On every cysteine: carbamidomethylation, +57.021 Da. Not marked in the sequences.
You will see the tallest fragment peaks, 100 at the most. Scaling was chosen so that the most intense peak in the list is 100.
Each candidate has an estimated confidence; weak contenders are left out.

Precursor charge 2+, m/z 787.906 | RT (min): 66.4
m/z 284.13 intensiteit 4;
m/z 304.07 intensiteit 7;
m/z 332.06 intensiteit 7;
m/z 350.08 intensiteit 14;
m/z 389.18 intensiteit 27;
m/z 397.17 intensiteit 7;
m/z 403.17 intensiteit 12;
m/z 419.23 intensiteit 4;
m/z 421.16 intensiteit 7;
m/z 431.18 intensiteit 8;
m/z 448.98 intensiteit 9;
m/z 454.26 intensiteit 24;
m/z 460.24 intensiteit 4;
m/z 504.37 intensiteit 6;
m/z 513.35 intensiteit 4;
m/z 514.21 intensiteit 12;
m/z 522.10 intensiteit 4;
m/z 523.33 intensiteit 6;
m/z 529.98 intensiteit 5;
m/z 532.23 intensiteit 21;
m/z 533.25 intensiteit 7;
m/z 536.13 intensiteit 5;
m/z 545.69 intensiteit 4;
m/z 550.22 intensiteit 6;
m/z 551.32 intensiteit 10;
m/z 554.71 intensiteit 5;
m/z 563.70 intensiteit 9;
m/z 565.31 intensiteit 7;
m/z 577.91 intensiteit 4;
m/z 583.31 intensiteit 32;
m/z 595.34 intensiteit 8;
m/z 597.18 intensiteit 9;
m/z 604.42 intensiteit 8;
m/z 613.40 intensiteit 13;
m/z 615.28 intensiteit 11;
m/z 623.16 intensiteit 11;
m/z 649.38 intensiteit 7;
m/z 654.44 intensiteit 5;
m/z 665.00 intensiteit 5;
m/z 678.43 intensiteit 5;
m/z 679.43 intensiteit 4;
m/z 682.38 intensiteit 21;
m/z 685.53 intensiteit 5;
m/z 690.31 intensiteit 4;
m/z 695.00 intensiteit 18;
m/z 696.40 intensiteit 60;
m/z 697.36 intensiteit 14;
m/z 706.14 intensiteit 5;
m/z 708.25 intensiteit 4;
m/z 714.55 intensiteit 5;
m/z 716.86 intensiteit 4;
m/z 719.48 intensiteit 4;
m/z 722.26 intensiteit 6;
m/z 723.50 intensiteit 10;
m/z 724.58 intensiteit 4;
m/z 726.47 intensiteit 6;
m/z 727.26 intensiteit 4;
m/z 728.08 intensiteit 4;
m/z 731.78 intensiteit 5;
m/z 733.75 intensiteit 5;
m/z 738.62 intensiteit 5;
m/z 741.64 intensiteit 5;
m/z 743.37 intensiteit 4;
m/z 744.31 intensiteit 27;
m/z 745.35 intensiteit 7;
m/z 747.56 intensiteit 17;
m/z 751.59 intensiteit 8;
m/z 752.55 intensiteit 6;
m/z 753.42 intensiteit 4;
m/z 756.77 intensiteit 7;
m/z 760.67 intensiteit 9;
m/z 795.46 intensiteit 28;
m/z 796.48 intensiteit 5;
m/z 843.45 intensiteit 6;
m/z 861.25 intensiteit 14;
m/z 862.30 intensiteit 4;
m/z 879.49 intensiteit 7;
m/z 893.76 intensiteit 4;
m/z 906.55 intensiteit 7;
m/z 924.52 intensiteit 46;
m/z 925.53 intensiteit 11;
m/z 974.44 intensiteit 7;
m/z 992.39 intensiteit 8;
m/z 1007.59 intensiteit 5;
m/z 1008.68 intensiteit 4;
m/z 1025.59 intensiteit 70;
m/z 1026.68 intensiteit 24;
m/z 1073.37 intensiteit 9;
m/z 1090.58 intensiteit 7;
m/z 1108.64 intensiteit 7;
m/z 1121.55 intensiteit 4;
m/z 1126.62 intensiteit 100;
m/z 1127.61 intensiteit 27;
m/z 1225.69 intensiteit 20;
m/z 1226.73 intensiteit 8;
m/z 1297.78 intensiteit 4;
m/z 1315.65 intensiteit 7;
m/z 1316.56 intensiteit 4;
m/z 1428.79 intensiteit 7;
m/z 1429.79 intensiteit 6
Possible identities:
1) EGYVTTEVLEGHLK (99%)
Mods: none
Calculated mass: 1573.7988 Da
Explained intensity: 58%
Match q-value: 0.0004
Source protein: Thioredoxin (trxA, Q600Q8)
Protein's organism: Mesomycoplasma hyopneumoniae
Residues the ladder does not order: L13-K14
Assigned peaks:
b3-H2O	332.06
b3	350.08
y3	397.17
a4	421.16
b4-H2O	431.18
y4	454.26
b5-H2O	532.23
b5	550.22
y5-H2O	565.31
y5	583.31
y11²⁺	613.40
y6-H2O	678.43
y12²⁺	695.00
y6	696.40
y6 isotope	697.36
y13²⁺	723.50
y7	795.46
y7 isotope	796.48
b8	879.49
y8-H2O	906.55
y8	924.52
y8 isotope	925.53
b9-H2O	974.44
b9	992.39
y9-H2O	1007.59
y9-H2O isotope	1008.68
y9	1025.59
y9 isotope	1026.68
y10-H2O	1108.64
b10	1121.55
y10	1126.62
y10 isotope	1127.61
y11	1225.69
y11 isotope	1226.73
b12	1315.65
b12 isotope	1316.56

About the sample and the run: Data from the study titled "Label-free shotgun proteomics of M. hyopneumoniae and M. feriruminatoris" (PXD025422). The study's record names Mesomycoplasma hyopneumoniae 232 and Mycoplasma feriruminatoris. Experimental condition: strain: 232; material: cells; medium: Hayflick medium without glucose with 0.5% sodium pyruvate; time: 48 h growth. The digestion used trypsin. Instrument used: LTQ Orbitrap Velos. Fragmentation used: CID. MS2 resolution: low (0.5 m/z tolerance).